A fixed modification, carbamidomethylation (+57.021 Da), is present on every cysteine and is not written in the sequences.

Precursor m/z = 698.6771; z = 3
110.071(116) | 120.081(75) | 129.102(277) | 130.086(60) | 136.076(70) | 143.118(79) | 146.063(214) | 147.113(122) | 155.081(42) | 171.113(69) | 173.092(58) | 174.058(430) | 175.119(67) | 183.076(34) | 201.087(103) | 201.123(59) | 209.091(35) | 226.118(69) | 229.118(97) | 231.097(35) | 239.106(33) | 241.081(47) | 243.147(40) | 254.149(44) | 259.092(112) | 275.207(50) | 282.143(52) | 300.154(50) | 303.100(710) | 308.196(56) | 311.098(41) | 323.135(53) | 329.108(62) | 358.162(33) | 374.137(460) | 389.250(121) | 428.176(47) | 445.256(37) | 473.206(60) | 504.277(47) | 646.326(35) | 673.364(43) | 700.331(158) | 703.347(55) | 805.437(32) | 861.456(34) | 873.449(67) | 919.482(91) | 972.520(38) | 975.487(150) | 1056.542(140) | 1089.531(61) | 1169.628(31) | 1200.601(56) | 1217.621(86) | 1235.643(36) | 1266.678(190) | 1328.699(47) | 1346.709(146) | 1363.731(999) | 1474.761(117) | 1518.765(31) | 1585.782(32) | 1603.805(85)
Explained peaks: [(147.11, "y1"), (275.21, "y2"), (389.25, "y3"), (504.28, "y4"), (805.44, "y7"), (919.48, "y8"), (1056.54, "y9"), (1169.63, "y10"), (1266.68, "y11"), (1363.73, "y12"), (174.06, "b1"), (303.10, "b2"), (374.14, "b3"), (473.21, "b4"), (129.10, "y1-H2O"), (130.09, "y1-NH3"), (1346.71, "y12-NH3"), (673.36, "y12-H2O^2"), (1474.76, "y13-H2O"), (1603.81, "y14-H2O"), (146.06, "a1"), (143.12, "int(AV-CO)"), (171.11, "int(AV)"), (173.09, "int(EA-CO)"), (183.08, "int(EA-H2O)"), (201.09, "int(EA)"), (201.12, "int(TV)"), (229.12, "int(VE)"), (231.10, "int(EE-CO)"), (241.08, "int(EE-H2O)"), (243.15, "int(NK)"), (259.09, "int(EE)"), (282.14, "int(EAV-H2O)"), (300.15, "int(EAV)"), (308.20, "int(PPL)"), (358.16, "int(VEE)"), (445.26, "int(PPLH)"), (110.07, "Imm-H")]
Suggested sequence: [+42.0106]-MEAVEEPPLHNTTVDNKK
Conf.: confident, 99%
Modifications: acetylation on the N-terminus
Chemical formula: C89H144N24O32S
Explained intensity: 78%
Bond coverage: 14 of 17
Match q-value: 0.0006
Observed mass: 2093.009 Da

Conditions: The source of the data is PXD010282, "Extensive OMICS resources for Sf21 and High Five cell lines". The study's record names Spodoptera frugiperda and Trichoplusia ni. Experimental condition: strain: Sf21; material: cells; extract: tryptic peptides, high pH reversed-phase prefractionated; method: MaxQuant Andromeda peak list, HCD FTMS. Protein cleavage by trypsin. Charge deconvolution was applied to those fragments whose charge was readable.